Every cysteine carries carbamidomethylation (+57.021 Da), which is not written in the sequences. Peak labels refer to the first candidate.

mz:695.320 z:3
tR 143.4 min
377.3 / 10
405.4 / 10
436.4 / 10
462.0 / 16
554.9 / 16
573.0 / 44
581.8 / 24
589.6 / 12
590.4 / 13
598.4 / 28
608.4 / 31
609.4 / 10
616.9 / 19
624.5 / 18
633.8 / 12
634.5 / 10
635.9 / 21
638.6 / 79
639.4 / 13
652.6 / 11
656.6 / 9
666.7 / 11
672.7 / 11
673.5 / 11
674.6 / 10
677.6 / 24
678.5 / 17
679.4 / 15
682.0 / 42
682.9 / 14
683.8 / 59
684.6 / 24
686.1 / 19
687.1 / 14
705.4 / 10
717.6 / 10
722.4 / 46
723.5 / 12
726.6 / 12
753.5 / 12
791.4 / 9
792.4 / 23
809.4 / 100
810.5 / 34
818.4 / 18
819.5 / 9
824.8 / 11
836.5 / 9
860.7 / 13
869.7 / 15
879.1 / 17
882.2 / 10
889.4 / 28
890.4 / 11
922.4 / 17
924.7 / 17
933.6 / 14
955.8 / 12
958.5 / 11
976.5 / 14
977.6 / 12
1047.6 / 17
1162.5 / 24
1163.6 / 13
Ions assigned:
436.4 y3 +NFR
608.4 y5 +N(+0.98)G
722.4 y6 +N
809.4 y7 +S
405.4 y7++
922.4 y8 +L
554.9 y9++ +W
598.4 y10++ +S
633.8 y11++ +A
869.7 y15++
933.6 y16++ +Q
818.4 b7
889.4 b8 +A
976.5 b9 +S
1162.5 b10 +W
581.8 b10++
638.6 b11++ +L
682.0 b12++ +S
882.2 b16++
791.4 y7-H2O
792.4 y7-NH3
958.5 b9-H2O
573.0 b10-H2O++
590.4 b5 or y5-H2O
705.4 b6 or y6-NH3
609.4 y5 M+1
723.5 y6 M+1
810.5 y7 M+1
819.5 b7 M+1
890.4 b8 M+1
1163.6 b10 M+1
Candidates, best first:
1. AFQDQDLASWLSNN(+0.98)GNFR, probable
PTMs: deamidation on N14; Elemental formula: C91H130N26O31; Calculated mass: 2082.9395 Da; Share of listed intensity explained: 59%; Backbone bonds with an ion: 11 of 17; Observed mass: 2082.938 Da

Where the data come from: Taxonomy: Magallana gigas. The sample: material: gill mitochondria; extract: phosphoprotein-enriched mitochondrial proteins. The peptides come from proteins digested with trypsin. These are CID spectra. Fragments were measured at unit resolution, so match them within 0.5 m/z.